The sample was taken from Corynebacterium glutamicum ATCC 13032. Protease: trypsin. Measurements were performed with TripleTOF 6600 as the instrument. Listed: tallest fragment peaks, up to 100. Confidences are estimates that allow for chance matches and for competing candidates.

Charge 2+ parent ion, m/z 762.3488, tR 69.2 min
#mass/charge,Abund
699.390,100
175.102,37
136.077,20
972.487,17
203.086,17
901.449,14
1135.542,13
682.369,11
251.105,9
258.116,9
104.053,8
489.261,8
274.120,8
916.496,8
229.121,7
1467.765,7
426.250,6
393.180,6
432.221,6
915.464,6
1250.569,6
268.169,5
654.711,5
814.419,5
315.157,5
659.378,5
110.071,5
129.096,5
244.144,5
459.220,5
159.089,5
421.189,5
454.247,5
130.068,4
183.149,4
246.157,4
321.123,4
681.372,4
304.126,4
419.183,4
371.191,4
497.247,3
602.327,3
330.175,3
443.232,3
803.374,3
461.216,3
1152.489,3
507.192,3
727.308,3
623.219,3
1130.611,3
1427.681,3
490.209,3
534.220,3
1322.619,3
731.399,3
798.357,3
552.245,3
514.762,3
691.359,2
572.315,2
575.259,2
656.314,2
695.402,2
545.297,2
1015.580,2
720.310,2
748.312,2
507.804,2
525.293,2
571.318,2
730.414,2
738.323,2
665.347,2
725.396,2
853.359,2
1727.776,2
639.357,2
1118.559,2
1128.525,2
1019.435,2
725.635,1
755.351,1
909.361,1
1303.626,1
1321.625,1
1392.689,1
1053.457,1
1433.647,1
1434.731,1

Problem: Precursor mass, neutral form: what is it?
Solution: 1522.683 Da, the result of (m/z minus 1.00728) times 2.

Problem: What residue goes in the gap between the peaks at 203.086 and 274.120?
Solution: They sit 71.034 apart, and that matches alanine (A) (residue mass 71.037).

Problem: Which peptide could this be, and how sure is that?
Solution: MAADYASDPLGWAR
How sure: 99%

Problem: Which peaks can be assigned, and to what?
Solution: {"immonium M": 104.053, "immonium Y": 136.077, "immonium W": 159.089, "b2": 203.086, "y2": 246.157, "b3": 274.120, "int. PLGW": 454.247, "y4": 489.261, "y6-NH3": 682.369, "y6": 699.390, "y7": 814.419, "y8": 901.449, "y9": 972.487, "y10": 1135.542, "y11": 1250.569, "y12-H2O": 1303.626, "y12": 1321.625}